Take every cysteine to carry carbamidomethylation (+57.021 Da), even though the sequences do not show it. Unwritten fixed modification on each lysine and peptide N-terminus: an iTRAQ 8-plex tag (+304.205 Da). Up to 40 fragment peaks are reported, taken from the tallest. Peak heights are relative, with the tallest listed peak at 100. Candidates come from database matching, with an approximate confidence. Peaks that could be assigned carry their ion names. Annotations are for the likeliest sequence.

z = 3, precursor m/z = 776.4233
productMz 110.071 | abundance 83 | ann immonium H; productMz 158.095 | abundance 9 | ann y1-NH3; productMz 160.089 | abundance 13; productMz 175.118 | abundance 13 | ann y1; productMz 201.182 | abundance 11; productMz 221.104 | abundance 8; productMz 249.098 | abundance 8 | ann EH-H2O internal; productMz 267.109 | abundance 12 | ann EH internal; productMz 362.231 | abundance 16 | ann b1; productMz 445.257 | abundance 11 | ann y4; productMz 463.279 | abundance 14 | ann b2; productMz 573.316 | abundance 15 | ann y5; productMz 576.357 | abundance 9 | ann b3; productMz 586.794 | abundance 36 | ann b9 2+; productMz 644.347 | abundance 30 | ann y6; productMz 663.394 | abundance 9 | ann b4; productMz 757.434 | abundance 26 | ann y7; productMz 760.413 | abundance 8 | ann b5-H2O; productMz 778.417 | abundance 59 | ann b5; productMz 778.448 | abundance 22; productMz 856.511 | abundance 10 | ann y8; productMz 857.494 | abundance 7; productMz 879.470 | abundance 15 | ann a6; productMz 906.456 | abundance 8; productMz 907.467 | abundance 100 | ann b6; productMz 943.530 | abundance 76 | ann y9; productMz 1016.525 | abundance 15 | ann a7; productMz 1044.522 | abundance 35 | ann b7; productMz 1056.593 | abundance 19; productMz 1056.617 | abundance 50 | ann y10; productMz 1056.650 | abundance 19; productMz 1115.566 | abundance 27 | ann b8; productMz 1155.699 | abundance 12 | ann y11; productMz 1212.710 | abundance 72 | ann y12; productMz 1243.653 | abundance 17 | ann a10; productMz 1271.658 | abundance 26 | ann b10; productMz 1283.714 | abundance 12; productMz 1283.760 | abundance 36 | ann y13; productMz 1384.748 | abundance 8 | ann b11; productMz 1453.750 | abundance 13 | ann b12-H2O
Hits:
* GTLSDEHAGVISVLAQQAAR 99%
Calculated monoisotopic mass: 2326.2548 Da
Precursor error: -2.9 ppm
Matched intensity: 88%
Backbone bonds with an ion: 17 of 19
Protein match: Ragulator complex protein LAMTOR5 (Lamtor5, Q9D1L9)
Location: 35-54
Organism: Mus musculus

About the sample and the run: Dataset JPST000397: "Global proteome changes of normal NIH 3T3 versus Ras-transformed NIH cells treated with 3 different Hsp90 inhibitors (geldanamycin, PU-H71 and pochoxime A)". Sample origin: Mus musculus. Conditions of this sample: material: cultured fibroblast cells; time: 24 h treatment; medium: DMEM with 10% fetal bovine serum; mixed in run: normal NIH-3T3 and Ras-transformed NIH-3T3 cells treated with vehicle (DMSO), geldanamycin, PU-H71 or pochoxime A. Peptides were generated by digestion with trypsin. Spectrometer: TripleTOF 5600.